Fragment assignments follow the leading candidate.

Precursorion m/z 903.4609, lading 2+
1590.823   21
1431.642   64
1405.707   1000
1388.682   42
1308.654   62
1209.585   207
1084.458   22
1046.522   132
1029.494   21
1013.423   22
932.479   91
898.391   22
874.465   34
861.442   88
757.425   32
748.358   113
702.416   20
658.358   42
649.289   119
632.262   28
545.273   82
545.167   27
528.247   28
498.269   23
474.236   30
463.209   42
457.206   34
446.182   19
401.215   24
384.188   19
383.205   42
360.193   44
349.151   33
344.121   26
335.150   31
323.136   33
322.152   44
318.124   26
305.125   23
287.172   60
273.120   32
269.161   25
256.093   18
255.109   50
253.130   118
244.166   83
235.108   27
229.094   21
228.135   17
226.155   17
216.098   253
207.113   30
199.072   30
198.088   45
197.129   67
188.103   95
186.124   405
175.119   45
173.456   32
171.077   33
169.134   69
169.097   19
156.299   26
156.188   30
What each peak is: 169.134 is internal-PV-CO, 175.119 is y1, 186.124 is internal-GK, 188.103 is a2, 197.129 is internal-PV, 198.088 is b2-H2O, 199.072 is b2-NH3, 216.098 is b2, 226.155 is internal-KP, 255.109 is b3-H2O, 256.093 is b3-NH3, 269.161 is internal-TGK-H2O, 273.120 is b3, 287.172 is internal-TGK, 318.124 is y2-NH3, 335.150 is y2, 349.151 is internal-YNA, 360.193 is internal-PVY, 383.205 is b4-H2O, 384.188 is b4-NH3, 401.215 is b4, 446.182 is y3-NH3, 463.209 is y3, 474.236 is internal-PVYN, 498.269 is b5, 545.273 is internal-PVYNA, 632.262 is y4-NH3, 649.289 is y4, 658.358 is internal-PVYNAI, 748.358 is y5, 861.442 is y6, 932.479 is y7, 1029.494 is y8-NH3, 1046.522 is y8, 1209.585 is y9, 1308.654 is y10, 1388.682 is y11-NH3, 1405.707 is y11, 1590.823 is y13
Assignment: NTGKPVYNAIVWQC(cam)R, probability 99%
PTMs: carbamidomethylation on C14 | Chemical formula: C80H124N24O22S | Precursor error: +1.6 ppm | Explained intensity: 81% | Bonds covered: 13 of 14 | Source protein: Glycerol kinase (glpK, Q8RHZ9) | Taxon: Fusobacterium nucleatum | Order not fixed by the main ion series: N1-T2

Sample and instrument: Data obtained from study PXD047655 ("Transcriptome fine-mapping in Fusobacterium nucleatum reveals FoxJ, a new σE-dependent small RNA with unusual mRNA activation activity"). Sample: Fusobacterium nucleatum subsp. nucleatum ATCC 23726. Recorded for this sample: strain: ATCC 23726; material: cells; genome: NZ_CP028109.1. Proteolysis was carried out with trypsin. Data were collected with HCD fragmentation on Orbitrap Fusion.